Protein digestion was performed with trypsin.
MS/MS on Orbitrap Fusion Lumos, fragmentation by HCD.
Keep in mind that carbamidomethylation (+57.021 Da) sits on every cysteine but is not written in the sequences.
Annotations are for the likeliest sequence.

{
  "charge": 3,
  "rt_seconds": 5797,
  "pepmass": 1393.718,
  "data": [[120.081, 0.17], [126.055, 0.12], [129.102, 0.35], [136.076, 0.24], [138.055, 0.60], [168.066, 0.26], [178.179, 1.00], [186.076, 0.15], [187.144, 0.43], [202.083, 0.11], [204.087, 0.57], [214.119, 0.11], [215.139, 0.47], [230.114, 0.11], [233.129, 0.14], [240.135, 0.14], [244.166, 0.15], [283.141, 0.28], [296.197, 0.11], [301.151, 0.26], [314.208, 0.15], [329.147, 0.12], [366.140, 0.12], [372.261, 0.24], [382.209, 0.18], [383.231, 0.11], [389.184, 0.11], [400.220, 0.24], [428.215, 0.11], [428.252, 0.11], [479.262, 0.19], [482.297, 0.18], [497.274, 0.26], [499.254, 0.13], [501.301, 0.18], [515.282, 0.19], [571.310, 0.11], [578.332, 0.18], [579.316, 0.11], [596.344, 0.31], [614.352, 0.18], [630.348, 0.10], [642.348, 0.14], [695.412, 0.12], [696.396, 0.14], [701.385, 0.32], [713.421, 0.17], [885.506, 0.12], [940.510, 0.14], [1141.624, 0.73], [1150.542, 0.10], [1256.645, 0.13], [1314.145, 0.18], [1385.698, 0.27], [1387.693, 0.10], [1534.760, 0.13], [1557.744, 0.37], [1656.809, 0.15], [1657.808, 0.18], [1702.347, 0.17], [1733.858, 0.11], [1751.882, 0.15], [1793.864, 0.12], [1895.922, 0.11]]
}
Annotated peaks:
1141.624 → y11
215.139 → b2
187.144 → a2
1557.744 → y15
129.102 → y1-18
701.385 → y6
596.344 → b6-18
283.141 → internal-VNS-18
1385.698 → y13
301.151 → internal-VNS
497.274 → b5-18
400.220 → internal-VNSV
372.261 → y3
515.282 → b5
1657.808 → y16 iso1
501.301 → y4
614.352 → b6
713.421 → b7
244.166 → y2
1656.809 → y16
314.208 → b3
696.396 → b7-17
1256.645 → y12
1793.864 → y17
695.412 → b7-18
885.506 → y8
329.147 → internal-AQE
296.197 → b3-18
428.252 → b4
428.215 → internal-VAQE
214.119 → internal-VN
1733.858 → y33^2
230.114 → internal-TQ
571.310 → y11^2
1895.922 → b37-17^2
202.083 → internal-NS
630.348 → y5
Matches:
1. TLVNSVVAQEAVTQIVEVGTM[Oxidation]VTHVGDEN[Deamidated]GQAAIAEEKPK, fairly confident
Modified residues: oxidation on M21 and deamidation on N29
Elemental formula: C178H296N48O65S
Intensity explained: 57%
Precursor neutral mass: 4178.132 Da